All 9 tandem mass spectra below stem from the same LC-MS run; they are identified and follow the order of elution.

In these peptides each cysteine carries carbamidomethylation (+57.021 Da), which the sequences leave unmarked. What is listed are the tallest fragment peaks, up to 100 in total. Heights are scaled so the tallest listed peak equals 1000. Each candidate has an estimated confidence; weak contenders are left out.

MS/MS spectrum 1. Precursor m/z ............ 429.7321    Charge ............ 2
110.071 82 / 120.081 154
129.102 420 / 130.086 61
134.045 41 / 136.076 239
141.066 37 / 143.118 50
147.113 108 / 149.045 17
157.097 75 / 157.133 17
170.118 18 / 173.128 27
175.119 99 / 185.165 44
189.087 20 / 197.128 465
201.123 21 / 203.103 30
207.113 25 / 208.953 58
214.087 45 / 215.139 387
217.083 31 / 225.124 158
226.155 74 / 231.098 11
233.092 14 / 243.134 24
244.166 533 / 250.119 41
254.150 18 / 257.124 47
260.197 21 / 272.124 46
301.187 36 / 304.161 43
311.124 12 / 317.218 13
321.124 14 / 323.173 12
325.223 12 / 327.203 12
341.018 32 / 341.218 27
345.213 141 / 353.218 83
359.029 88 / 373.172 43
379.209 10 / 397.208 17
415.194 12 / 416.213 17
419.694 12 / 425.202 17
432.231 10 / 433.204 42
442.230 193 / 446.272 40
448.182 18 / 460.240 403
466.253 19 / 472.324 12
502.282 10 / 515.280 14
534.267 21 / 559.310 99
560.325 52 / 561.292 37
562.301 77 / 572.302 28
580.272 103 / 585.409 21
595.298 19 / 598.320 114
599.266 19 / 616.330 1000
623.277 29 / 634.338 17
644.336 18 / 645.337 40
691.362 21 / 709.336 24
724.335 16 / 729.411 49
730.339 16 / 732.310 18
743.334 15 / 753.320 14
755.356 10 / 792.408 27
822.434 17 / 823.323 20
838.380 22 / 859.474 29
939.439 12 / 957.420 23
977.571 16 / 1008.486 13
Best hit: ELGVDTPK, very strong
Calculated mass: 857.4494 Da; Error: +0.2 ppm; Explained intensity: 57%; Bond coverage: 7 of 7
Assigned peaks:
- 147.113: y1
- 244.166: y2
- 345.213: y3
- 460.240: y4
- 559.310: y5
- 616.330: y6
- 729.411: y7
- 243.134: b2
- 129.102: y1-H2O
- 130.086: y1-NH3
- 226.155: y2-H2O
- 327.203: y3-H2O
- 442.230: y4-H2O
- 598.320: y6-H2O
- 225.124: b2-H2O
- 215.139: a2
- 157.097: int GV
- 189.087: int DT-CO
- 217.083: int DT
- 272.124: int GVD
- 373.172: int GVDT

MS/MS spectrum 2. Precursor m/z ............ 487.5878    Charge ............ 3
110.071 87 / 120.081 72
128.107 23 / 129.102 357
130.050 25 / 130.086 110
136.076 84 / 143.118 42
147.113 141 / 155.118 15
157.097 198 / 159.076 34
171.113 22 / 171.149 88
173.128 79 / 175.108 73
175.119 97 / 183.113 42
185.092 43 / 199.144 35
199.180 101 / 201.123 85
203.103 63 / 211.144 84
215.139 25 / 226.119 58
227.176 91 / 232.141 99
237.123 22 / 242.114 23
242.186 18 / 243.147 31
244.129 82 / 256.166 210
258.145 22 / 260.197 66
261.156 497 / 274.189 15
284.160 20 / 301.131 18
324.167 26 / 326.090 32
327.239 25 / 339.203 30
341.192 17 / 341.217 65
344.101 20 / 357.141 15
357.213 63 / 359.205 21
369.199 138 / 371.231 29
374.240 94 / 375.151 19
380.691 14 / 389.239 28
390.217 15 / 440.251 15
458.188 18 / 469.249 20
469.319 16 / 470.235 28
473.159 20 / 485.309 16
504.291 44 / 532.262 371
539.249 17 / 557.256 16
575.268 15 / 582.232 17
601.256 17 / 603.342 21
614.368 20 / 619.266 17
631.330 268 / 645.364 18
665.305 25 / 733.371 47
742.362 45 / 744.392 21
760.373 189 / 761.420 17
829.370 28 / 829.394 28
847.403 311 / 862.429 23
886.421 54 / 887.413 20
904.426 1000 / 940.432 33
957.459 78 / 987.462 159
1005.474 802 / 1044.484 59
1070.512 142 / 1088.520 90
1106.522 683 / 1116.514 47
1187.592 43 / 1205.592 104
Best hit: VGVVTTGSEVYHGR, very strong
Calculated mass: 1459.7419 Da; Error: -0.3 ppm; Explained intensity: 67%; Bond coverage: 12 of 13
Assigned peaks:
- 175.119: y1
- 232.141: y2
- 369.199: y3
- 532.262: y4
- 631.330: y5
- 760.373: y6
- 380.691: y6^2
- 847.403: y7
- 904.426: y8
- 1005.474: y9
- 1106.522: y10
- 1205.592: y11
- 157.097: b2
- 256.166: b3
- 742.362: y6-H2O
- 829.394: y7-H2O
- 886.421: y8-H2O
- 987.462: y9-H2O
- 1088.520: y10-H2O
- 129.102: a2
- 159.076: int TG
- 171.149: int VV-CO
- 173.128: int VT-CO
- 175.108: int TT-CO
- 183.113: int VT-H2O
- 185.092: int TT-H2O
- 199.144: int VV
- 201.123: int VT
- 203.103: int TT
- 301.131: int YH
- 357.213: int GVVT
- 375.151: int TGSE
- 110.071: immonium H
- 136.076: immonium Y

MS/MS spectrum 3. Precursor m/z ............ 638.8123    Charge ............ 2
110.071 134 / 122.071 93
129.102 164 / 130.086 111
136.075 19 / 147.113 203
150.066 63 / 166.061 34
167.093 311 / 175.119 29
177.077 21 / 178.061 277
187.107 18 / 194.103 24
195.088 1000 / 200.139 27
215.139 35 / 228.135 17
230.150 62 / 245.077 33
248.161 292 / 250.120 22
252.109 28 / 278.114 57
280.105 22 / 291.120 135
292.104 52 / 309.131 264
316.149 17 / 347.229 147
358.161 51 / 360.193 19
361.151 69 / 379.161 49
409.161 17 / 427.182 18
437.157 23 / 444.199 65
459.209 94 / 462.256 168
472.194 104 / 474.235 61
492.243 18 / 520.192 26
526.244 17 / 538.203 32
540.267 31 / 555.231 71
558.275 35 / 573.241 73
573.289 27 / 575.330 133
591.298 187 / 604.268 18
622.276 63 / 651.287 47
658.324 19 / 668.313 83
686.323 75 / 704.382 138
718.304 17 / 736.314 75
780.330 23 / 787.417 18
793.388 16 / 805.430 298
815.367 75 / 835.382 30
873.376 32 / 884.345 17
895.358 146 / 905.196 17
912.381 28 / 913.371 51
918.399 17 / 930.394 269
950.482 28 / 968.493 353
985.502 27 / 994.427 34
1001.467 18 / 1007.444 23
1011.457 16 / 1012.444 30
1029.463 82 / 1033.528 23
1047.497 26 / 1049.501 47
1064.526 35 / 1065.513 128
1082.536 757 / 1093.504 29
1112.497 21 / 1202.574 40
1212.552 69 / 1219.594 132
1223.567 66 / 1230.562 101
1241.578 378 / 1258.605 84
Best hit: GHNYTIEDVTK, very strong
Calculated mass: 1275.6095 Da; Error: +0.4 ppm; Explained intensity: 73%; Bond coverage: 10 of 10
Assigned peaks:
- 147.113: y1
- 248.161: y2
- 347.229: y3
- 462.256: y4
- 591.298: y5
- 704.382: y6
- 805.430: y7
- 968.493: y8
- 1082.536: y9
- 1219.594: y10
- 195.088: b2
- 309.131: b3
- 472.194: b4
- 573.241: b5
- 686.323: b6
- 815.367: b7
- 930.394: b8
- 1029.463: b9
- 129.102: y1-H2O
- 130.086: y1-NH3
- 230.150: y2-H2O
- 573.289: y5-H2O
- 787.417: y7-H2O
- 950.482: y8-H2O
- 1064.526: y9-H2O
- 1065.513: y9-NH3
- 1202.574: y10-NH3
- 177.077: b2-H2O
- 291.120: b3-H2O
- 292.104: b3-NH3
- 555.231: b5-H2O
- 668.313: b6-H2O
- 912.381: b8-H2O
- 913.371: b8-NH3
- 1011.457: b9-H2O
- 1012.444: b9-NH3
- 1112.497: b10-H2O
- 167.093: a2
- 444.199: a4
- 1001.467: a9
- 215.139: int TI
- 245.077: int ED
- 250.120: int NY-CO
- 252.109: int HN
- 278.114: int NY
- 316.149: int DVT
- 358.161: int IED
- 361.151: int NYT-H2O
- 379.161: int NYT
- 459.209: int TIED
- 492.243: int NYTI
- 110.071: immonium H
- 136.075: immonium Y

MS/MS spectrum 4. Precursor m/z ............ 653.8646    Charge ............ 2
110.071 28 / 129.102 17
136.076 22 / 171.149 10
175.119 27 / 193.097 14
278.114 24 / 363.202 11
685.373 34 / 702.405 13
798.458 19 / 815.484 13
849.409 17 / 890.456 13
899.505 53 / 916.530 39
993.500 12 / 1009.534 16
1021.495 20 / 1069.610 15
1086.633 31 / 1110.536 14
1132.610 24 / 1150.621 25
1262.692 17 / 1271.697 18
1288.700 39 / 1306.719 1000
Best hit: GYGITLGNSLRR, very strong
Calculated mass: 1305.7153 Da; Error: -0.5 ppm; Explained intensity: 84%; Bond coverage: 6 of 11
Assigned peaks:
- 175.119: y1
- 702.405: y6
- 815.484: y7
- 916.530: y8
- 1086.633: y10
- 278.114: b3
- 1132.610: b11
- 685.373: y6-NH3
- 798.458: y7-NH3
- 899.505: y8-NH3
- 1069.610: y10-NH3
- 193.097: a2
- 1306.719: prec
- 136.076: immonium Y

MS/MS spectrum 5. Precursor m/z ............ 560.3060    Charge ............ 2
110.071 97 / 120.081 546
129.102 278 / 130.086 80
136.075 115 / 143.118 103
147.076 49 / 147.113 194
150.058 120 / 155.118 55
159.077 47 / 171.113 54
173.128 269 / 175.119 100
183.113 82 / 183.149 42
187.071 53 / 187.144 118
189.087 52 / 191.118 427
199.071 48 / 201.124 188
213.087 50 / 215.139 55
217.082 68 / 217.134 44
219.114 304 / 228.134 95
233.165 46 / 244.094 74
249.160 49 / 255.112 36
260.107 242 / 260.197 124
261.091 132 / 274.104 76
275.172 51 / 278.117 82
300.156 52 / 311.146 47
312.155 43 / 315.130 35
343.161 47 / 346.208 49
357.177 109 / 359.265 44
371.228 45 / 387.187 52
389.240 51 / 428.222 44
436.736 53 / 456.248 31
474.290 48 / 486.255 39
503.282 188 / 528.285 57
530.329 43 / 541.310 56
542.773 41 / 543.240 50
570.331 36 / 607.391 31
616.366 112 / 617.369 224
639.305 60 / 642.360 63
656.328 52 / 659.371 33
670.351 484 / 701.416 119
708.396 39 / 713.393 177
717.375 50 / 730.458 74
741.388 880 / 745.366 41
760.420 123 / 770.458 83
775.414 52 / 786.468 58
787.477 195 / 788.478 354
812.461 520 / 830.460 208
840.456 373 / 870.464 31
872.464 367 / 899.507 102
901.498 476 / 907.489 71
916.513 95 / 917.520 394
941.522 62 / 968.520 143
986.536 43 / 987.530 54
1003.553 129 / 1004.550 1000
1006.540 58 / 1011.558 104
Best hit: AFAENIDLVK, very strong
Calculated mass: 1118.5972 Da; Error: +0.2 ppm; Explained intensity: 22%; Bond coverage: 6 of 9
Assigned peaks:
- 147.113: y1
- 359.265: y3
- 474.290: y4
- 701.416: y6
- 830.460: y7
- 901.498: y8
- 219.114: b2
- 129.102: y1-H2O
- 130.086: y1-NH3
- 191.118: a2
- 315.130: int AEN
- 343.161: int NID
- 357.177: int ENI
- 456.248: int NIDL
- 120.081: immonium F

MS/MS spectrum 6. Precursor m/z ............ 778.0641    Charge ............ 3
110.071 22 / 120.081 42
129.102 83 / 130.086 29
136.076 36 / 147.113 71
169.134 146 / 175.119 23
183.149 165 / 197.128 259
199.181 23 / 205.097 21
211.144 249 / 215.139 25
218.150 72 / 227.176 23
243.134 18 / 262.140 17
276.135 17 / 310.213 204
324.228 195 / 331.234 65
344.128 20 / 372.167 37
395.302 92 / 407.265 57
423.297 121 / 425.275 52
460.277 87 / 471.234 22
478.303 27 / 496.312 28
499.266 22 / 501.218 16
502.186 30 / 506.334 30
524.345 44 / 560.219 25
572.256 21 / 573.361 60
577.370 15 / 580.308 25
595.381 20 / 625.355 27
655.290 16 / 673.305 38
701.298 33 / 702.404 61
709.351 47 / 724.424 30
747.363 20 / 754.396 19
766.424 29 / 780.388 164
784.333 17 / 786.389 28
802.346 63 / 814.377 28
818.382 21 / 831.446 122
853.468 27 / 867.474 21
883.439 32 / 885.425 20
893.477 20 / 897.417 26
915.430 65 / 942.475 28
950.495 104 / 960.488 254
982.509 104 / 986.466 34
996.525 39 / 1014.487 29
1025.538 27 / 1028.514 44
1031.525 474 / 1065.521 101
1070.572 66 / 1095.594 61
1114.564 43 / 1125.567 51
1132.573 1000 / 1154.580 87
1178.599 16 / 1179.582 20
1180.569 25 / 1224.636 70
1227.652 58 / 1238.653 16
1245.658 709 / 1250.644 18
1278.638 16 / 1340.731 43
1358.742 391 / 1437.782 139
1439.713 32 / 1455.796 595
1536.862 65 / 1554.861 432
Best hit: ENVRPGITTGELDGIAEEYIR, strong
Calculated mass: 2331.1707 Da; Error: -0.1 ppm; Explained intensity: 9%; Bond coverage: 12 of 20
Assigned peaks:
- 175.119: y1
- 580.308: y4
- 709.351: y5
- 780.388: y6
- 893.477: y7
- 950.495: y8
- 1065.521: y9
- 1178.599: y10
- 499.266: b4
- 766.424: b7
- 867.474: b8
- 1025.538: b10
- 1154.580: b11
- 1439.713: b14
- 1250.644: b12-NH3
- 1014.487: b19-NH3^2
- 136.076: immonium Y

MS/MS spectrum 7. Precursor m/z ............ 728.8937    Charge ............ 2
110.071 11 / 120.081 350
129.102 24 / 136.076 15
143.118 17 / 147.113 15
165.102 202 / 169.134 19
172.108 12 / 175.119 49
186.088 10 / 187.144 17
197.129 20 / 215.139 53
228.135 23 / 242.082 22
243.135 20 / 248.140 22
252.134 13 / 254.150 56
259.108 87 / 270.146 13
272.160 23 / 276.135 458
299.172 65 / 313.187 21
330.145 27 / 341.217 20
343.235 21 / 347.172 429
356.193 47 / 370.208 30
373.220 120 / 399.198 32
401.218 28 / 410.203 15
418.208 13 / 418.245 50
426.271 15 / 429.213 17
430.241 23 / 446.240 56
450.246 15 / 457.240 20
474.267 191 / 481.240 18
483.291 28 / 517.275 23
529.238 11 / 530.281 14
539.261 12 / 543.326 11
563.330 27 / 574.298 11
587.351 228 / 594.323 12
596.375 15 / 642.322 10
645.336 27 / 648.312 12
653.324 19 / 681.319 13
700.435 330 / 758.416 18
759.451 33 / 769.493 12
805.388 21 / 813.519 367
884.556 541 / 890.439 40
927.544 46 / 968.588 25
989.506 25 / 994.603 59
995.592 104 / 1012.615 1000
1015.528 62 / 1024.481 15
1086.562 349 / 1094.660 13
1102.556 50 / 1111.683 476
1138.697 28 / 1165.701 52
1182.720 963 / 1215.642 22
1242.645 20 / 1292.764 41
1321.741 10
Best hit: ITGVPVELMAEAAR, strong
Calculated mass: 1455.7755 Da; Error: -1.9 ppm; Explained intensity: 9%; Bond coverage: 9 of 13
Assigned peaks:
- 175.119: y1
- 446.240: y4
- 517.275: y5
- 648.312: y6
- 890.439: y8
- 989.506: y9
- 1086.562: y10
- 1242.645: y12
- 215.139: b2
- 272.160: b3
- 429.213: y4-NH3
- 197.129: b2-H2O
- 254.150: b3-H2O
- 187.144: a2
Looks chimeric with: FQAVQALILTPTR (2+, m/z 729.43): b2 276.135, b3 347.172, y3 373.220, y4 474.267, b5 574.298, y5 587.351, b6 645.336, y6 700.435, b7 758.416, y7 813.519, y8 884.556, y9 1012.615, y10 1111.683, y11 1182.720

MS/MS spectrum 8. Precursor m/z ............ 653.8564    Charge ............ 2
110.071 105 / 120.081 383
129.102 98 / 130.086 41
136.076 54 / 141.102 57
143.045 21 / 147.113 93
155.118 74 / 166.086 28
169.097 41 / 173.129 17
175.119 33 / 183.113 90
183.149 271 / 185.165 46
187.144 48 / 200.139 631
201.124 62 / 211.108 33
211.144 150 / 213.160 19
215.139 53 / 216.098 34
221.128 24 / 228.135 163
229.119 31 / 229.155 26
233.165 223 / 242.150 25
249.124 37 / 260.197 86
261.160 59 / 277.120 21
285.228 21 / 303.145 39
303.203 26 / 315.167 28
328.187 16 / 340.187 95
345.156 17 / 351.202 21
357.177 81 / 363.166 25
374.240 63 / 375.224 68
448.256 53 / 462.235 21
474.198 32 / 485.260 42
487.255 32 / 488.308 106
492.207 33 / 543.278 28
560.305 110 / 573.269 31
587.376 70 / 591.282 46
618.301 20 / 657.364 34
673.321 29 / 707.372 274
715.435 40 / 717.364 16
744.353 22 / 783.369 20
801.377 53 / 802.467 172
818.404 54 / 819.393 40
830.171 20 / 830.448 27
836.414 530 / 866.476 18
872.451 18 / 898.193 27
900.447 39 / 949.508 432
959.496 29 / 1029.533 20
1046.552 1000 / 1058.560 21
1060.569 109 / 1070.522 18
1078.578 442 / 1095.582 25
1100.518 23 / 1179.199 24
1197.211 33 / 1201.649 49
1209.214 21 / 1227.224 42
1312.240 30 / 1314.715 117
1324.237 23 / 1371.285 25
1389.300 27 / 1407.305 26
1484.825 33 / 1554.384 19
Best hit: FLPLEFGEAGVK, very strong
Calculated mass: 1305.6969 Da; Error: +1.0 ppm; Explained intensity: 50%; Bond coverage: 8 of 11
Assigned peaks:
- 147.113: y1
- 303.203: y3
- 374.240: y4
- 560.305: y6
- 707.372: y7
- 836.414: y8
- 949.508: y9
- 1046.552: y10
- 261.160: b2
- 129.102: y1-H2O
- 130.086: y1-NH3
- 229.155: y2-NH3
- 543.278: y6-NH3
- 818.404: y8-H2O
- 819.393: y8-NH3
- 1029.533: y10-NH3
- 233.165: a2
- 183.149: int LP-CO
- 211.144: int LP
- 249.124: int EF-CO
- 277.120: int EF
- 340.187: int PLE
- 487.255: int PLEF
- 673.321: int PLEFGE
- 120.081: immonium F
Looks chimeric with: NIEFSQVLDLK (2+, m/z 653.36): b2 228.135, y2 260.197, b3 357.177, y3 375.224, y4 488.308, y5 587.376, b5 591.282, y6 715.435, y7 802.467, y9 1078.578

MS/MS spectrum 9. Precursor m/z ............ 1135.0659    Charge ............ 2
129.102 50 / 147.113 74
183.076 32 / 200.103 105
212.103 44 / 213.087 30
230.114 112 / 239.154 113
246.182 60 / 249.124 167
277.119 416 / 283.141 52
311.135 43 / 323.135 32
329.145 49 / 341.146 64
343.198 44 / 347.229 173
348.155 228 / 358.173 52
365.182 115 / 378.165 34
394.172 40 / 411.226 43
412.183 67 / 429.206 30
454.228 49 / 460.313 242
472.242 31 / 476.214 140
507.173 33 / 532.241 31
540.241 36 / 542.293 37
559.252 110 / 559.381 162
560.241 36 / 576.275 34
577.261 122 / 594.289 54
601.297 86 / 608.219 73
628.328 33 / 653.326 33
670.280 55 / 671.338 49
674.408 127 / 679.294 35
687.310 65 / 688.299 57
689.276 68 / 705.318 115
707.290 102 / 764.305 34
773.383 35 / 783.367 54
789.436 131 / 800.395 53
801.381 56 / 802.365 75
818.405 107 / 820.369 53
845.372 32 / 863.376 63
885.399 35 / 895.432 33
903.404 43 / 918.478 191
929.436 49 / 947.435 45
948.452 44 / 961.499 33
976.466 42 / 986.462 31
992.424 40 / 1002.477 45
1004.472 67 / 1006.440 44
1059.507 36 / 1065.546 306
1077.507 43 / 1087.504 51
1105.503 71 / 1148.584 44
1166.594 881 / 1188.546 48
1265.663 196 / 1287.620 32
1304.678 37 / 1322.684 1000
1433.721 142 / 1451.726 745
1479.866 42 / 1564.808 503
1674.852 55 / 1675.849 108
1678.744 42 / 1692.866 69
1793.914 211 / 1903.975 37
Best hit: FEAQTQLEGVTFEDDVLTVK, very strong
Calculated mass: 2268.1162 Da; Error: +0.5 ppm; Explained intensity: 77%; Bond coverage: 18 of 19
Assigned peaks:
- 147.113: y1
- 246.182: y2
- 347.229: y3
- 460.313: y4
- 559.381: y5
- 674.408: y6
- 789.436: y7
- 918.478: y8
- 1065.546: y9
- 1166.594: y10
- 1265.663: y11
- 1322.684: y12
- 1451.726: y13
- 1564.808: y14
- 1692.866: y15
- 1793.914: y16
- 961.499: y17^2
- 277.119: b2
- 348.155: b3
- 476.214: b4
- 577.261: b5
- 705.318: b6
- 818.405: b7
- 1004.472: b9
- 129.102: y1-H2O
- 1148.584: y10-H2O
- 1304.678: y12-H2O
- 653.326: y12-NH3^2
- 1433.721: y13-H2O
- 1674.852: y15-H2O
- 1675.849: y15-NH3
- 1903.975: y17-H2O
- 559.252: b5-H2O
- 560.241: b5-NH3
- 687.310: b6-H2O
- 688.299: b6-NH3
- 800.395: b7-H2O
- 801.381: b7-NH3
- 929.436: b8-H2O
- 986.462: b9-H2O
- 249.124: a2
- 200.103: int AQ
- 212.103: int QT-H2O
- 230.114: int QT
- 311.135: int EAQ-H2O
- 329.145: int EAQ
- 343.198: int TQL
- 358.173: int QTQ
- 378.165: int TFE
- 429.206: int AQTQ
- 472.242: int TQLE
- 507.173: int FEDD

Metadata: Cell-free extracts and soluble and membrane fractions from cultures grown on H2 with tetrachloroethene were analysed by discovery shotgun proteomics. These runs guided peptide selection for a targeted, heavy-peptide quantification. Proteolytic enzyme: trypsin. Mass spectrometer: Orbitrap Exploris 480.